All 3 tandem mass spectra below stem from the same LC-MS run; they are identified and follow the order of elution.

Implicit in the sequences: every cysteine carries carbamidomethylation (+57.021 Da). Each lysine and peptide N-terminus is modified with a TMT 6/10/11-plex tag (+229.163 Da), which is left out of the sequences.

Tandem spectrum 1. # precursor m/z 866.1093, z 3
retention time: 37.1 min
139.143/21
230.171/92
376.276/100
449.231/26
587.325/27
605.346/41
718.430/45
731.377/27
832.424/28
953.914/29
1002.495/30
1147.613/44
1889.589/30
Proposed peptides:
#1 DLESGTTSSTQIGDGSILNDK - high
Precursor error: -8.5 ppm
Intensity explained: 80%
Neutral mass: 2595.306 Da
Order not fixed by the main ion series: D1-E3, S4-G5, T7-I12, G13-I17, N19-D20
Fragment matches: {"tag ion": 230.171, "y(1)": 376.276, "b(3)": 587.325, "y(3)": 605.346, "y(4)": 718.430, "b(5)": 731.377, "b(6)": 832.424, "b(8)-H2O": 1002.495, "y(9)": 1147.613}

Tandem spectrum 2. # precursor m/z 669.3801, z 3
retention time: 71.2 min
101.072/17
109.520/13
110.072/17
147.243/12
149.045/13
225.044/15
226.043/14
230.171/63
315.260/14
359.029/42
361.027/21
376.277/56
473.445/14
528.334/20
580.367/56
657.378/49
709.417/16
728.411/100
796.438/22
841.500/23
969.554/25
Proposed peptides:
#1 LGQEAIAGLQSEGFK - very high
Precursor error: -3.2 ppm
Intensity explained: 74%
Neutral mass: 2005.118 Da
Order not fixed by the main ion series: L1-Q3, A7-G8, L9-Q10, G13-F14
Fragment matches: {"Imm-Q": 101.072, "tag ion": 230.171, "a(1)": 315.260, "y(1)": 376.277, "b(3)": 528.334, "y(3)": 580.367, "b(4)": 657.378, "y(4)": 709.417, "b(5)": 728.411, "y(5)": 796.438, "b(6)": 841.500, "b(8)": 969.554}

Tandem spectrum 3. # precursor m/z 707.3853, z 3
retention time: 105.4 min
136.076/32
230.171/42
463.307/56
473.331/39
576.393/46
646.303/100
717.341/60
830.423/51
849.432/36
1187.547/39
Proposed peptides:
#1 DWDALNENIMLLSK - high
Precursor error: -2.3 ppm
Intensity explained: 79%
Neutral mass: 2119.134 Da
Order not fixed by the main ion series: D1-D3, N6-N8, I9-L11, S13-K14
Fragment matches: {"tag ion": 230.171, "y(2)": 463.307, "y(3)": 576.393, "b(3)": 646.303, "b(4)": 717.341, "b(5)": 830.423, "b(8)": 1187.547}

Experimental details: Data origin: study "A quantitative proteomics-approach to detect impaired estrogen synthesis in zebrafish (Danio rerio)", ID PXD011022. organism=Danio rerio. Recorded for this sample: material: testis; time: 21 days exposure. The peptides come from proteins digested with trypsin. MS instrument: Q Exactive.